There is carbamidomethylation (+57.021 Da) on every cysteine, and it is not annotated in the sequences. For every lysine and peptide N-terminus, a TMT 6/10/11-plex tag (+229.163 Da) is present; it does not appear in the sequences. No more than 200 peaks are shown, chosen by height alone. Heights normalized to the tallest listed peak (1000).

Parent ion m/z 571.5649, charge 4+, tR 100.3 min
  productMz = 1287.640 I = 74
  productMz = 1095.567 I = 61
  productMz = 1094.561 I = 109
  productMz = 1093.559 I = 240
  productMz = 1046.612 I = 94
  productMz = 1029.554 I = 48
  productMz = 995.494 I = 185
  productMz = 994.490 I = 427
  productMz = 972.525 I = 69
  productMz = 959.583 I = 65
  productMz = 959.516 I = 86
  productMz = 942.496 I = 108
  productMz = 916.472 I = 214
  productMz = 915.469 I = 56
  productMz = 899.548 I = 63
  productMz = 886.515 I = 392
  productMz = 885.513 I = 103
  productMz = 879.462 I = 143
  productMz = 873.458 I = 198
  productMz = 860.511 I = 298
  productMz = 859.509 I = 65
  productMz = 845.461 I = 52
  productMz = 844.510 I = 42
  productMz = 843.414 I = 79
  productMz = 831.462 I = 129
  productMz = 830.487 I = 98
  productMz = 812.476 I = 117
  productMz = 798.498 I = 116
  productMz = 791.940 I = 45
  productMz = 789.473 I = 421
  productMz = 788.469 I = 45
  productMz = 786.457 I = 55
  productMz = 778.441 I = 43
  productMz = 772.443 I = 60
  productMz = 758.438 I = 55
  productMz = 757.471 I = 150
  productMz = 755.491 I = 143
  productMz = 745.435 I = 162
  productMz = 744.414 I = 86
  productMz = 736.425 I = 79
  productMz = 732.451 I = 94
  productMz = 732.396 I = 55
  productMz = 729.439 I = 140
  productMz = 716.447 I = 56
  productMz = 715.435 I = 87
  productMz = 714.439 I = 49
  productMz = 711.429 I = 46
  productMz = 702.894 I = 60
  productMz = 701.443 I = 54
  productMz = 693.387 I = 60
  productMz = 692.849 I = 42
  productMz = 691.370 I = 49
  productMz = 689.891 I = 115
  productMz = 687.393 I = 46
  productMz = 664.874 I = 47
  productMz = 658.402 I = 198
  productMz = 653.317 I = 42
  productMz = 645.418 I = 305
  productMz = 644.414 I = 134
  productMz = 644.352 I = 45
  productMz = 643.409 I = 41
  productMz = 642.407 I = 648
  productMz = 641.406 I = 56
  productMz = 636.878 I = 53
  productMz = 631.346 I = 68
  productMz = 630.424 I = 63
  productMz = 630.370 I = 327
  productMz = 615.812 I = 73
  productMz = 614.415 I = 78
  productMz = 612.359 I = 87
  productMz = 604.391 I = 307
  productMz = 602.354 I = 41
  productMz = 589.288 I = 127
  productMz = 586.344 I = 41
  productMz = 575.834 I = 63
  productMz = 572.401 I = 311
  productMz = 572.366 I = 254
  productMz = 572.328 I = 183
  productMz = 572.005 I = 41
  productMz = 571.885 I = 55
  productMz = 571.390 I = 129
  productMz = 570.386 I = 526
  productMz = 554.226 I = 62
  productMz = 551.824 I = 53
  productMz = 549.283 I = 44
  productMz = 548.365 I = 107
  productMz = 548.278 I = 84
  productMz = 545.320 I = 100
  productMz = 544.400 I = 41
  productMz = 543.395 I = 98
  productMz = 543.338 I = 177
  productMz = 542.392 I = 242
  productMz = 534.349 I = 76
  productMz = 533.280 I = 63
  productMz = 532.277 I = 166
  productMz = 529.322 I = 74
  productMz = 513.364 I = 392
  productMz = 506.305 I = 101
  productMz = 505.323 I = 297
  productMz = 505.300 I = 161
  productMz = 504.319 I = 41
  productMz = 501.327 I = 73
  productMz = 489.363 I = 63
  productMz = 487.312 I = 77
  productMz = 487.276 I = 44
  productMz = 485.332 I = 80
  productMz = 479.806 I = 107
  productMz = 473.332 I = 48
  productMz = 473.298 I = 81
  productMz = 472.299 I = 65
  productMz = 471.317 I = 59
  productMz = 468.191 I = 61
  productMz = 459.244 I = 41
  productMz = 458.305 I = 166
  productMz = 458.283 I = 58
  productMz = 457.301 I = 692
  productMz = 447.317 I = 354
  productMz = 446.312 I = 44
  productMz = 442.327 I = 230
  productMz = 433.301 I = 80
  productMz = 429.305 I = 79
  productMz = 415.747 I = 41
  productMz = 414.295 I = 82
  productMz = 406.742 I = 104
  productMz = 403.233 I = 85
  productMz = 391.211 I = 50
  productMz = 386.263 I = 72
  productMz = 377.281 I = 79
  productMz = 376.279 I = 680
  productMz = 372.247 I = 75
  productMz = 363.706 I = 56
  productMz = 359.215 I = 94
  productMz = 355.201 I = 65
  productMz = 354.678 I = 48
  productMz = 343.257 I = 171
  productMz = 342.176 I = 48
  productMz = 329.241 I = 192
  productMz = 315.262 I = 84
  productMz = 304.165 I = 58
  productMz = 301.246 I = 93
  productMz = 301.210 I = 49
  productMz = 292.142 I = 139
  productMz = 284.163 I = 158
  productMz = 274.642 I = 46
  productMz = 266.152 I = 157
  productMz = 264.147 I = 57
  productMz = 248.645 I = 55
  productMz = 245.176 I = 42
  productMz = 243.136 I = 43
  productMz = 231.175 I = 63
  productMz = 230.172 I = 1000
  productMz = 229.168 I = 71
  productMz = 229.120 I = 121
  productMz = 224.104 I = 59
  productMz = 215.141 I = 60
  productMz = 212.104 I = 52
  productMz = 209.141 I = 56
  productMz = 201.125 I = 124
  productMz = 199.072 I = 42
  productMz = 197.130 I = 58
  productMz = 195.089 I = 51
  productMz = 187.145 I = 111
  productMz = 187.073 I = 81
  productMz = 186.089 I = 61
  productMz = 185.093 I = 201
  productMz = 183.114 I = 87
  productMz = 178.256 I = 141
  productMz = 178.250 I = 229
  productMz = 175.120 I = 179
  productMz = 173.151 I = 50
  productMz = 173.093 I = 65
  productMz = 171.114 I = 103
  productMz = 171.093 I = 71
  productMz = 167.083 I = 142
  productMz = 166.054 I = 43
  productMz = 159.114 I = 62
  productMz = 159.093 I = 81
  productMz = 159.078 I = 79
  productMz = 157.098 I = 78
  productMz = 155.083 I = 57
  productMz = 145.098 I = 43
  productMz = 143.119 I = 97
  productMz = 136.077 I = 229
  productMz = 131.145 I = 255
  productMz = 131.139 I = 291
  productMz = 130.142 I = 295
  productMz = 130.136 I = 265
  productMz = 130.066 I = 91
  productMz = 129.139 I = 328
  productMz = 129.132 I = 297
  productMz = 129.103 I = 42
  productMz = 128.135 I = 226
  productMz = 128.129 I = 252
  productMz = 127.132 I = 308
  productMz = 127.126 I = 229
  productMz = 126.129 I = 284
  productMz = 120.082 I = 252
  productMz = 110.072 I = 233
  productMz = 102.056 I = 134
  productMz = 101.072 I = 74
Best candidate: INIIDTPGHVDFTVEVER
Conf.: firm, 99%
Modified residues: only the fixed ones; Precursor mass error: +8.5 ppm; Explained intensity: 33%; Cleavages seen: 15 of 17; Protein: Elongation factor G (fusA, B8G1W3); Species: Desulfitobacterium hafniense; Order not fixed by the main ion series: I3-D5
Ion assignments: 102.056 = imm(E) | 110.072 = imm(H) | 120.082 = imm(F) | 126.129 = reporter | 127.126 = reporter | 127.132 = reporter | 128.129 = reporter | 128.135 = reporter | 129.132 = reporter | 129.139 = reporter | 130.136 = reporter | 130.142 = reporter | 131.139 = reporter | 131.145 = reporter | 175.120 = y1 | 230.172 = whole tag | 231.175 = whole tag 13C | 304.165 = y2 | 315.262 = a1 | 343.257 = b1 | 403.233 = y3 | 429.305 = a2 | 457.301 = b2 | 458.305 = b2 13C | 532.277 = y4 | 533.280 = y4 13C | 542.392 = a3 | 543.395 = a3 13C | 544.400 = a3 13C2 | 615.812 = y10++ | 631.346 = y5 | 692.849 = y12++ | 702.894 = b11++ | 732.396 = y6 | 798.498 = b5 | 879.462 = y7 | 899.548 = b6 | 994.490 = y8 | 995.494 = y8 13C | 1093.559 = y9 | 1094.561 = y9 13C | 1095.567 = y9 13C2 | 1287.640 = y11

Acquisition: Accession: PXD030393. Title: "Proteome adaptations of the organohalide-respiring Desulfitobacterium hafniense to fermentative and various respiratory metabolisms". The sample originates from Desulfitobacterium hafniense DCB-2. Sample details: strain: DCB-2; material: cells; extract: OFF-Gel peptide fraction; fraction: 01. Proteins were cut into peptides with trypsin. Instrument used: Orbitrap Fusion Lumos. Fragmentation used: HCD.